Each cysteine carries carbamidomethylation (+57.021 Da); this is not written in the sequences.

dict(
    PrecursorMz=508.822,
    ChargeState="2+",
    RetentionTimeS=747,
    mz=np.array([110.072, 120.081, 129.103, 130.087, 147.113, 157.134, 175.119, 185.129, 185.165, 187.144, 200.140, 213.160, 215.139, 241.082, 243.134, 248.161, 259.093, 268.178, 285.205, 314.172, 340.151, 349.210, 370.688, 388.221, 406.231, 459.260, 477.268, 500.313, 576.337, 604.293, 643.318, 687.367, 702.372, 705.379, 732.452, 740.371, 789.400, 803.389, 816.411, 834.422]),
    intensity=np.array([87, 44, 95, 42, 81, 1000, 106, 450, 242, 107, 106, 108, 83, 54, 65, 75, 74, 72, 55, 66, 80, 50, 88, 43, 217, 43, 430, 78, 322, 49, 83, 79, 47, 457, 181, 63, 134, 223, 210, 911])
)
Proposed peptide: KRPFIISR
Match probability: 0.90
Also possible: nothing close
Formula: C47H81N15O10
Calculated mass: 1015.6291 Da
Bonds covered: 2 of 7
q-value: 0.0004
Protein: Lysosomal alpha-glucosidase isoform X1 (gaa2, A0A8M3AXU8)
Position in protein: 625-632
Protein's organism: Danio rerio
Order not shown by the fragments: K1-R2, P3-S7
Explained peaks: 120.081 = immonium F, 175.119 = y1, 268.178 = b2-NH3, 285.205 = b2, 500.313 = prec-NH3(2+), 732.452 = y6

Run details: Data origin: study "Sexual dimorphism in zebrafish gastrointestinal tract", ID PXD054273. Species: Danio rerio. Experimental condition: material: gastrointestinal tract. Enzymatic digestion was performed using trypsin. Spectra were acquired by HCD fragmentation; the instrument was Q Exactive HF.